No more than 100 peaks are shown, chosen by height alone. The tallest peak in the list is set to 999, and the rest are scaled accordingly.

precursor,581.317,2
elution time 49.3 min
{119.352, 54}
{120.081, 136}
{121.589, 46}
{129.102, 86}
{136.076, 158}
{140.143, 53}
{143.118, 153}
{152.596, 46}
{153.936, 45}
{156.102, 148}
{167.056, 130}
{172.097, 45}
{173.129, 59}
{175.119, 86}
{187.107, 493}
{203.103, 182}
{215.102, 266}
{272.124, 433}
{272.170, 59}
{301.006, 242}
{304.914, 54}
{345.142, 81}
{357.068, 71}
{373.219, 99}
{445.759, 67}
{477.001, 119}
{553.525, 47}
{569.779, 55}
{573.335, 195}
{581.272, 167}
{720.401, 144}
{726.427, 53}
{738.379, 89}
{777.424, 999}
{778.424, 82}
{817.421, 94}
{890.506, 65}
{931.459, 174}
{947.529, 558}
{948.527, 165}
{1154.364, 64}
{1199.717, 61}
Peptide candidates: {"DVGLGFK[+72.0211]TPR": "90%"}
Chemical formula: C52H84N14O16
Monoisotopic mass: 1160.6190 Da
Bonds covered: 8 of 9
From protein: Small ribosomal subunit protein uS17 (LOC113206082, A0A6J1SEN7)
Labelled peaks:
mz,ion
120.081,Imm-F
175.119,y1
187.107,a2
215.102,b2
272.124,b3
272.170,y2
373.219,y3
445.759,y7(2+)
573.335,y4
720.401,y5
777.424,y6
778.424,y6+i
890.506,y7
947.529,y8
948.527,y8+i

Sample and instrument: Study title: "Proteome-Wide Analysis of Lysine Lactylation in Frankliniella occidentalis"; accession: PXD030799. The sample material stems from Frankliniella sp. BIOUG14947-G11. Recorded for this sample: material: whole insect; extract: anti-lactyllysine immunoaffinity enrichment. The peptides result from digestion with trypsin. The instrument in this experiment was Q Exactive HF; ions were fragmented by HCD.